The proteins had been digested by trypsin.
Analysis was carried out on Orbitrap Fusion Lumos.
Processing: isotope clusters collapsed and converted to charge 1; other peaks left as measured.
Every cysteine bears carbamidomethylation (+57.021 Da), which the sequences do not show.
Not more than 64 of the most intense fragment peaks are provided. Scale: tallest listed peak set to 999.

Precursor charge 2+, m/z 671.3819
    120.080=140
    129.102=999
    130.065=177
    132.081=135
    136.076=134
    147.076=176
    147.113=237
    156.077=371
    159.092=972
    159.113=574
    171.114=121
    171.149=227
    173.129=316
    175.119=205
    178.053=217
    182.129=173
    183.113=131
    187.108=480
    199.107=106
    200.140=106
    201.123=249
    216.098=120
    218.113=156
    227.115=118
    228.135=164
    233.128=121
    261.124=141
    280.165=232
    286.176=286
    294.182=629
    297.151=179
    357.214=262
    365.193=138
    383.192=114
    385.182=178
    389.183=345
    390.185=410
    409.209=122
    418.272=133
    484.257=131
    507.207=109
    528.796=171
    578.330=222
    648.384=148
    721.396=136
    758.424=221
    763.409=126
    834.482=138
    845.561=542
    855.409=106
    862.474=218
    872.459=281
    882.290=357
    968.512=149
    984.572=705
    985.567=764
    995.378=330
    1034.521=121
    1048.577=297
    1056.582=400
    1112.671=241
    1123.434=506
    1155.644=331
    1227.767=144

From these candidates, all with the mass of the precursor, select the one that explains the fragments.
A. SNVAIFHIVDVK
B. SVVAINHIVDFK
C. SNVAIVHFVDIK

B - SVVAINHIVDFK.

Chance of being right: 99%
Fragment ions: 120.08 immonium F, 129.10 y1-18, 147.11 y1, 159.11 a2, 187.11 b2, 286.18 b3, 294.18 y2, 357.21 b4, 365.19 internal INH, 409.21 y3, 528.80 y9^2, 578.33 y10^2, 721.40 b7, 758.42 y6, 834.48 b8, 872.46 y7, 968.51 y8-17, 1048.58 b10, 1056.58 y9, 1155.64 y10